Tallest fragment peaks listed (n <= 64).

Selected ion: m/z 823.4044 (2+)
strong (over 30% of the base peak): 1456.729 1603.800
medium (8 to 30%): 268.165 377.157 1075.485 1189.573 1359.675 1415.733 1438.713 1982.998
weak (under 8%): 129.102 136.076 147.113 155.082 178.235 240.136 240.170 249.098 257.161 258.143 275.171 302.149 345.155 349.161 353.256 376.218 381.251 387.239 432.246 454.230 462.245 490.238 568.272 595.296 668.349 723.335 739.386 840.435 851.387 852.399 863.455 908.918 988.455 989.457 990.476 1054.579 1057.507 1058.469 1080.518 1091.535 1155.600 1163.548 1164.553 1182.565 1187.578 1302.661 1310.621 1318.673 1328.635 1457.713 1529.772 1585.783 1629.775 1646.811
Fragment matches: y(1) at 147.11, y(2) at 275.17, y(3) at 376.22, y(6) at 723.34, y(7) at 851.39, y(8) at 988.46, y(9) at 1075.49, b(3) at 345.16, b(8)++ at 462.25, y(1)-H2O at 129.10, y(2)-H2O at 257.16, y(2)-NH3 at 258.14, y(4)-NH3 at 490.24, y(9)-NH3 at 1058.47, y(13)-NH3 at 1438.71, y(8) 13C at 989.46
Possible sequences:
1) (+43.01)-FPGLLSHQESMTQK - 85%
2) anything else - 15%
Mods: carbamylation on the N-terminus
Molecular formula: C71H112N20O23S
Precursor error: +0.8 ppm
Bond coverage: 8 of 13
Measured neutral mass: 1644.794 Da
Residues whose order the peaks leave open: F1-G3, E9-M11

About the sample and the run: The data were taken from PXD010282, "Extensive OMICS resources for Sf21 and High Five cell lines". The study's record names Spodoptera frugiperda and Trichoplusia ni. Sample conditions: strain: High Five; material: cells; extract: tryptic peptides, high pH reversed-phase prefractionated; method: MaxQuant Andromeda peak list, HCD FTMS. Digestion enzyme: trypsin. Fragment peaks have been charge-reduced to 1+ wherever their charge could be determined.